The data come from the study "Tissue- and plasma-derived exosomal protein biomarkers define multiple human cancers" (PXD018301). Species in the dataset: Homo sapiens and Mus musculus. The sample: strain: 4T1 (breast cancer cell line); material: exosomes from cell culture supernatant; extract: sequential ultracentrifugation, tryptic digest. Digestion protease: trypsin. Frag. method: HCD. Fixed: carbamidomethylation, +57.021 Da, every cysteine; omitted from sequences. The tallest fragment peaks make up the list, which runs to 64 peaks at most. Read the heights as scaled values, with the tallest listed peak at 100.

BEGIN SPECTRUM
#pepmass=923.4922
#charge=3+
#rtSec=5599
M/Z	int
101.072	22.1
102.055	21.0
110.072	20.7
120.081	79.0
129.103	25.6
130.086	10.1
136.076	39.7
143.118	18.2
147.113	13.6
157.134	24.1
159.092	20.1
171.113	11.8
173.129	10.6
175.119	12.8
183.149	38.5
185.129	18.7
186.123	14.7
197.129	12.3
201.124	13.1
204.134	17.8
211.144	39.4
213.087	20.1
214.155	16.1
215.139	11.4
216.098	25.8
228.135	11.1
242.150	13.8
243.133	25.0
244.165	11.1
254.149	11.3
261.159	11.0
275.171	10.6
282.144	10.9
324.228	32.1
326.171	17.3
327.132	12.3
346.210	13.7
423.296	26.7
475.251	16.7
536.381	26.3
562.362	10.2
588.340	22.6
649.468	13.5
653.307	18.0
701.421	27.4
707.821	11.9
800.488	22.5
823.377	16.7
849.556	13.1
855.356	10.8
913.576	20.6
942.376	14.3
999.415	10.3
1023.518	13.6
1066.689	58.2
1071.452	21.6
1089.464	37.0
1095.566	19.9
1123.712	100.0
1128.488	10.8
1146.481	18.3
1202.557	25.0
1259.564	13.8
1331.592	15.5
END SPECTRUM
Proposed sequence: unknown
Precursor neutral mass: 2767.455 Da